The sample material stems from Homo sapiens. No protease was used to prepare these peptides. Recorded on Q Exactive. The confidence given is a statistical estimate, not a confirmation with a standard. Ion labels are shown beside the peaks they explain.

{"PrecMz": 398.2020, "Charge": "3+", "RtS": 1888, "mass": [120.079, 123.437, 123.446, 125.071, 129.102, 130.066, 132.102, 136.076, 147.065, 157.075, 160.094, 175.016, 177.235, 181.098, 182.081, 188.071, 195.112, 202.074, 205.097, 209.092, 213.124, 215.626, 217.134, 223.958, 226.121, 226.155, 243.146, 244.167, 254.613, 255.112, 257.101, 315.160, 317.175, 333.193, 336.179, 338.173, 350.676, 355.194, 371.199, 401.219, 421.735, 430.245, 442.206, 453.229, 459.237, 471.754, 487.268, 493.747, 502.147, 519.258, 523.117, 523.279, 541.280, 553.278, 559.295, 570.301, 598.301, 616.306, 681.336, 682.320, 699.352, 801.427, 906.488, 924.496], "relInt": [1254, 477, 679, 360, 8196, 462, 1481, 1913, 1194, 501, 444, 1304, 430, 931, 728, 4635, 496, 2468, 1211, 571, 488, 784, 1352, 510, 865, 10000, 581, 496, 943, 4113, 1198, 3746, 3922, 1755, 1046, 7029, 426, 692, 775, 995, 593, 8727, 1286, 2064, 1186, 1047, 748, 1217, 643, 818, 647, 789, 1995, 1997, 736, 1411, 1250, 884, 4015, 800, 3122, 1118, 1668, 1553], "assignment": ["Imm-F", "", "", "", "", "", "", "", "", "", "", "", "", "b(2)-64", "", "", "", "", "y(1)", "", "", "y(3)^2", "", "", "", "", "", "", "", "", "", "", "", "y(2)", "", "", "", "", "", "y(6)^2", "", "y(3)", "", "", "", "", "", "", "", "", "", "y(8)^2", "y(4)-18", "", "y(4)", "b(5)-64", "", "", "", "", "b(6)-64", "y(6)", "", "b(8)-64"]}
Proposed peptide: M[Oxidation]PFNKEPKW
ID confidence: confident
Chemical formula: C56H81N13O14S; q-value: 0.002; Protein's organism: Homo sapiens; Order taken from the database: P2-F3, N4-K5